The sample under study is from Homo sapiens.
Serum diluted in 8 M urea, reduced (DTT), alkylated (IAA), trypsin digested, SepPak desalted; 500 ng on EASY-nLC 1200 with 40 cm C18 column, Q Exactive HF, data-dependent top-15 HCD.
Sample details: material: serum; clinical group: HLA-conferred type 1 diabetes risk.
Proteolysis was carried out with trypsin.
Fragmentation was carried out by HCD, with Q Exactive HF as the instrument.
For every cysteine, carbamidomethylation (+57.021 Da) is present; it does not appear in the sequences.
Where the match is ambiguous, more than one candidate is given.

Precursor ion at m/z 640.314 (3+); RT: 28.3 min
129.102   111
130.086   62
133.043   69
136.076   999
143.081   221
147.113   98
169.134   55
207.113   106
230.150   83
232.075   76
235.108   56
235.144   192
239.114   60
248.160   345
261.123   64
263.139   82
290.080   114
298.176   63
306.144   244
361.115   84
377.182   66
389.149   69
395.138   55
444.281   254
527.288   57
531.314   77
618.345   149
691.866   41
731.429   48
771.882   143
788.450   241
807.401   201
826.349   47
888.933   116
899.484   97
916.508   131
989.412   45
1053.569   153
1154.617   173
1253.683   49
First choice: [+43.0058]-VYACEVTHQGLSSPVTK (fairly high, 85%); else none of these (very low, 15%)
Modifications: carbamylation on the N-terminus
Theoretical neutral mass: 1917.9255 Da
Matched intensity: 91%
Bond coverage: 15 of 16
Neutral mass: 1917.920 Da
Matched peaks:
147.113 → y1
248.160 → y2
444.281 → y4
531.314 → y5
618.345 → y6
731.429 → y7
788.450 → y8
916.508 → y9
1053.569 → y10
527.288 → y10++
1154.617 → y11
1253.683 → y12
691.866 → y13++
771.882 → y14++
807.401 → y15++
888.933 → y16++
143.081 → b1
306.144 → b2
377.182 → b3
129.102 → y1-H2O
130.086 → y1-NH3
230.150 → y2-H2O
899.484 → y9-NH3
207.113 → YA-CO internal
232.075 → AC internal
235.108 → YA internal
239.114 → TH internal
290.080 → CE internal
298.176 → PVT internal
361.115 → ACE internal
389.149 → CEV internal
395.138 → YAC internal
133.043 → immonium C(cam)
136.076 → immonium Y